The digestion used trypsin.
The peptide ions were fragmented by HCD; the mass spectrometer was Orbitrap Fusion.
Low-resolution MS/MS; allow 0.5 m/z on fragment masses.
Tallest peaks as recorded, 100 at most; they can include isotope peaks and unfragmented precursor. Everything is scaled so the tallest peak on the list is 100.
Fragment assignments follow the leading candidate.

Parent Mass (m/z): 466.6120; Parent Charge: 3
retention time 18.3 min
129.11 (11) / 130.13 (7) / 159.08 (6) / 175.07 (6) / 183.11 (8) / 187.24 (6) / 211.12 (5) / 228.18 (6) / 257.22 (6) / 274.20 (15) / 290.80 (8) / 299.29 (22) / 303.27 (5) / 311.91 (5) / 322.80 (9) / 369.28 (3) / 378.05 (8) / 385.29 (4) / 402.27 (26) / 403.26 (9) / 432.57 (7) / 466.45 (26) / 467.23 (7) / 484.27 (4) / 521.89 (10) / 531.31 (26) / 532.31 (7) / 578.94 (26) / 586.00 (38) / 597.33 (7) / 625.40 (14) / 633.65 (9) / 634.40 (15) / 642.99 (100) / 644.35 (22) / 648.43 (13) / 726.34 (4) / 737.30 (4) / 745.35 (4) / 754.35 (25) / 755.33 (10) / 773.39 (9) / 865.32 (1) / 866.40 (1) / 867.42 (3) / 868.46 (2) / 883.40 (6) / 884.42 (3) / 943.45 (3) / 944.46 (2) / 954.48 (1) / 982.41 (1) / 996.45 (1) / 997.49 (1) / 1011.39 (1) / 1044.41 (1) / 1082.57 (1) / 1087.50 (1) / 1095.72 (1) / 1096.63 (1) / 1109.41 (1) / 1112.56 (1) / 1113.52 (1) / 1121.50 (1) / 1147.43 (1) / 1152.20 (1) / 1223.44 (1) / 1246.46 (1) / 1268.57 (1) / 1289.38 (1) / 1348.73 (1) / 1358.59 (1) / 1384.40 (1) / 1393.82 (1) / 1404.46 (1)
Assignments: 303.27 y2 +RK, 402.27 y3 +V, 531.31 y4 +E, 644.35 y5 +L, 322.80 y5++, 773.39 y6 +E, 943.45 y8 +GI, 586.00 y10++ +AR, 642.99 y11++ +N, 299.29 b3 +LNA, 625.40 b6 +RGI, 754.35 b7 +E, 867.42 b8 +L, 129.11 y1-H2O, 385.29 y3-NH3, 211.12 b2-NH3, 737.30 b7-NH3, 484.27 a5, 403.26 y3 isotope, 532.31 y4 isotope, 755.33 b7 isotope, 868.46 b8 isotope, 944.46 y8 isotope
Possible peptides:
- LNARGIELEVRK 99%
Modified residues: none
Monoisotopic mass: 1396.8150 Da
Bonds covered: 9 of 11
Measured neutral mass: 1396.814 Da
Stretches of unproven order: G5-I6, R11-K12